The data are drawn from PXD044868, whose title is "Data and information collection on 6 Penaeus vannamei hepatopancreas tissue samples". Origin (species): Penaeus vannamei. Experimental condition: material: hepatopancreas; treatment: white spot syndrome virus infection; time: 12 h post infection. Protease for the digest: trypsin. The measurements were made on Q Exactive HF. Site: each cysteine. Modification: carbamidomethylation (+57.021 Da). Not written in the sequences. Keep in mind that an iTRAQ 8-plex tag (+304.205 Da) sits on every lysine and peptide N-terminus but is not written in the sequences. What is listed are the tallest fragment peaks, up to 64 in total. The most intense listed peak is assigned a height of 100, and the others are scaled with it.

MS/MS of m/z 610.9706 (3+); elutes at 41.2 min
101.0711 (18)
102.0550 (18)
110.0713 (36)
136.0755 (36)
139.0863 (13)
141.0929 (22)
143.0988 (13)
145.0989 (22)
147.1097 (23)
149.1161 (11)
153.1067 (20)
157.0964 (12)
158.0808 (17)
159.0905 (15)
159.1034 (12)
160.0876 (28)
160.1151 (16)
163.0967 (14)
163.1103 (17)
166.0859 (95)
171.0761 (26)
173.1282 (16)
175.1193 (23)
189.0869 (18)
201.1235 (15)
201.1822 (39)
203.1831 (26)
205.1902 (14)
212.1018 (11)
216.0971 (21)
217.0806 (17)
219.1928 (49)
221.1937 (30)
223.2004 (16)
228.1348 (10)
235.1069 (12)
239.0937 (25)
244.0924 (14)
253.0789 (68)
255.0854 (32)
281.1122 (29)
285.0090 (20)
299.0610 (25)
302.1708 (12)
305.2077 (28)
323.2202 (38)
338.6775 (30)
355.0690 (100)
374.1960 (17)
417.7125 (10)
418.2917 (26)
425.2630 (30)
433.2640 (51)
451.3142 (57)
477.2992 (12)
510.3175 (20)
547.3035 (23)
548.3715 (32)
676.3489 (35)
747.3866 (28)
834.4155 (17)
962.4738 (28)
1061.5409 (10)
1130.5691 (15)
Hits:
#1 QNEASQVSITSTDF - 99%
PTMs: only the fixed ones
Error: -2.7 ppm
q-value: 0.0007
Peaks accounted for: {"101.0711": "Imm-Q", "102.0550": "Imm-E", "166.0859": "y1", "281.1122": "y2", "305.2077": "tag ion", "433.2640": "b1", "547.3035": "b2", "676.3489": "b3", "747.3866": "b4", "834.4155": "b5", "962.4738": "b6", "1061.5409": "b7", "1130.5691": "b8-H2O"}